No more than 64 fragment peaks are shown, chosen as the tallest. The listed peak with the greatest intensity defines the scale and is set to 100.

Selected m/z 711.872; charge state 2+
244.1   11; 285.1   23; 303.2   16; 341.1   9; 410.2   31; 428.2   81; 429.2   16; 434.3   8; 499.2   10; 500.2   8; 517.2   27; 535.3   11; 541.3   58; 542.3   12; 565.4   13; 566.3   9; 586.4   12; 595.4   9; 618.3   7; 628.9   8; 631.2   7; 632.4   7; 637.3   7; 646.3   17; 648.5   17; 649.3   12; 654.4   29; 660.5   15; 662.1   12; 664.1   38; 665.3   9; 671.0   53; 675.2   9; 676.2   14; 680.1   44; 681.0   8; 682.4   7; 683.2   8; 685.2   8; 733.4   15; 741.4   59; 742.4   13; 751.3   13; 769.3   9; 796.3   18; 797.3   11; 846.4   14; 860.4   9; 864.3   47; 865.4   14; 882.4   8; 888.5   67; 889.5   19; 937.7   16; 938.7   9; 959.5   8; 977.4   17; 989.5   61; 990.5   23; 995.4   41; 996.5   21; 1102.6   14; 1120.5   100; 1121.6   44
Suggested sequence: (+42.01)-IM(+15.99)MTFSIIPSPK (0.80); another sequence or form (0.20)
Fragment assignments: 244.1 (y_2), 285.1 (b_2-H2O), 303.2 (b_2), 410.2 (y_4-H2O), 428.2 (y_4), 429.2 (y_4 M+1), 517.2 (b_4-H2O), 535.3 (b_4), 541.3 (y_5), 542.3 (y_5 M+1), 637.3 (y_6-NH3), 654.4 (y_6), 682.4 (b_5), 741.4 (y_7), 742.4 (y_7 M+1), 751.3 (b_6-H2O), 769.3 (b_6), 864.3 (b_7-H2O), 865.4 (b_7-H2O M+1), 882.4 (b_7), 888.5 (y_8), 889.5 (y_8 M+1), 977.4 (b_8-H2O), 989.5 (y_9), 990.5 (y_9 M+1), 995.4 (b_8), 996.5 (b_8 M+1), 1102.6 (y_10-H2O), 1120.5 (y_10), 1121.6 (y_10 M+1)

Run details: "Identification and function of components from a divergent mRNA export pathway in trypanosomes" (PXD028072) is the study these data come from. The sample was obtained from Trypanosoma cruzi Dm28c. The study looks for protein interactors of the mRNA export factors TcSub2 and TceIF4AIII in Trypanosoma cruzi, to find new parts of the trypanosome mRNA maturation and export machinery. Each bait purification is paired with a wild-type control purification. Recorded for this sample: strain: Dm28c; genotype: wild type. Proteins were digested with trypsin. Acquired on LTQ Orbitrap XL ETD. The fragment scans are low resolution (about ±0.5 m/z).